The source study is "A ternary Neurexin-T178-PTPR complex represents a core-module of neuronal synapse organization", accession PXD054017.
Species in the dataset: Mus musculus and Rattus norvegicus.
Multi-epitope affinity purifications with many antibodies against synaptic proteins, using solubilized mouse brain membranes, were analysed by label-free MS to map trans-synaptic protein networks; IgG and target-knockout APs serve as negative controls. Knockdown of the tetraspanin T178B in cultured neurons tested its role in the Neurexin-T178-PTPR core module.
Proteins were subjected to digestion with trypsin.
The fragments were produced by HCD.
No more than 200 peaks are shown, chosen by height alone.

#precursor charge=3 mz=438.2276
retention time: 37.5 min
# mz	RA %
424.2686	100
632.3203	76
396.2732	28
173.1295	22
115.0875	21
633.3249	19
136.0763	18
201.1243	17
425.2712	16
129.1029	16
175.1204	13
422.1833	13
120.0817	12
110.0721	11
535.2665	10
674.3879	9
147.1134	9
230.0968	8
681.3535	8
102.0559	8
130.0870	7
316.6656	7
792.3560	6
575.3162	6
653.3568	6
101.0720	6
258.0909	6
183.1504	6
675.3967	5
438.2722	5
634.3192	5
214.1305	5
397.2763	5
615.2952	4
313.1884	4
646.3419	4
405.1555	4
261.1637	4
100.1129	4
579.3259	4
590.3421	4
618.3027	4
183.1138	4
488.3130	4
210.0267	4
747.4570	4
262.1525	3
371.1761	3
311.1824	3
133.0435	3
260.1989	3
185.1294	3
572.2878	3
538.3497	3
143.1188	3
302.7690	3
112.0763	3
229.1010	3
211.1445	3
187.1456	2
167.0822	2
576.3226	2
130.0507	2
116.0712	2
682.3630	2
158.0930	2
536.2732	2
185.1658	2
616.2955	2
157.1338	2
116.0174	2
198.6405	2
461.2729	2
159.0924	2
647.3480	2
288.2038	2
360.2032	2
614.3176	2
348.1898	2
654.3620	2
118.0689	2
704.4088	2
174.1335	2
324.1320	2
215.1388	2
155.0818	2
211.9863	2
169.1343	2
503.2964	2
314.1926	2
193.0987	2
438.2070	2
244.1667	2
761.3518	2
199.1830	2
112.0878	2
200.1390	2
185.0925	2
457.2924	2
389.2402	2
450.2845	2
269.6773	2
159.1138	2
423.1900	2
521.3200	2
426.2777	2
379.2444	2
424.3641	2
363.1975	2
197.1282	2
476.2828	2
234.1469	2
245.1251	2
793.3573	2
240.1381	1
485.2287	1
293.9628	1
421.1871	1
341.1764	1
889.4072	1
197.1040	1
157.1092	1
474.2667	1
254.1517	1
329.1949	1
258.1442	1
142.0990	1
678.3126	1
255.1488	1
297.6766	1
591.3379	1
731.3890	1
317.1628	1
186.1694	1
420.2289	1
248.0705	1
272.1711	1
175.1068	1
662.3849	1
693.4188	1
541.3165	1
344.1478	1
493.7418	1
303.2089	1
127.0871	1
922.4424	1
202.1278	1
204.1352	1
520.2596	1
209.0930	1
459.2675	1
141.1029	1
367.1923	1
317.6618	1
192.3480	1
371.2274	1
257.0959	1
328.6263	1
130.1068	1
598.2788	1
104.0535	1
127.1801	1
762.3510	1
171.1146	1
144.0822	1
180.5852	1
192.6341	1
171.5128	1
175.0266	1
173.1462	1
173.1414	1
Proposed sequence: RGPLPC(cam)PLC(cam)SR (prob. 0.99)
Chemical formula: C54H93N19O15S2
Theoretical neutral mass: 1311.6540 Da
Bonds covered: 9 of 10
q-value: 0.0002
Neutral mass: 1311.661 Da
Stretches of unproven order: R1-G2
Explained peaks:
| m/z | ion |
|---|---|
| 175.12 | y1 |
| 262.15 | y2 |
| 422.18 | y3 |
| 535.27 | y4 |
| 632.32 | y5 |
| 316.67 | y5++ |
| 792.36 | y6 |
| 889.41 | y7 |
| 214.13 | b2 |
| 311.18 | b3 |
| 424.27 | b4 |
| 521.32 | b5 |
| 261.16 | b5++ |
| 681.35 | b6 |
| 341.18 | b6++ |
| 157.11 | y1-H2O |
| 158.09 | y1-NH3 |
| 245.13 | y2-NH3 |
| 405.16 | y3-NH3 |
| 614.32 | y5-H2O |
| 615.30 | y5-NH3 |
| 197.10 | b2-NH3 |
| 396.27 | a4 |
| 653.36 | a6 |
| 127.09 | GP-CO internal |
| 155.08 | GP internal |
| 183.15 | PL-CO internal |
| 211.14 | PL internal |
| 230.10 | PC(cam)-CO internal |
| 248.07 | C(cam)S internal |
| 258.09 | PC(cam) internal |
| 371.18 | LPC(cam) internal |
| 112.09 | R-NH3 immonium |
| 133.04 | C(cam) immonium |
| 397.28 | a4 13C |
| 423.19 | y3 13C |
| 425.27 | b4 13C |
| 426.28 | b4 13C2 |
| 536.27 | y4 13C |
| 616.30 | y5-NH3 13C |
| 633.32 | y5 13C |
| 654.36 | a6 13C |
| 682.36 | b6 13C |
| 793.36 | y6 13C |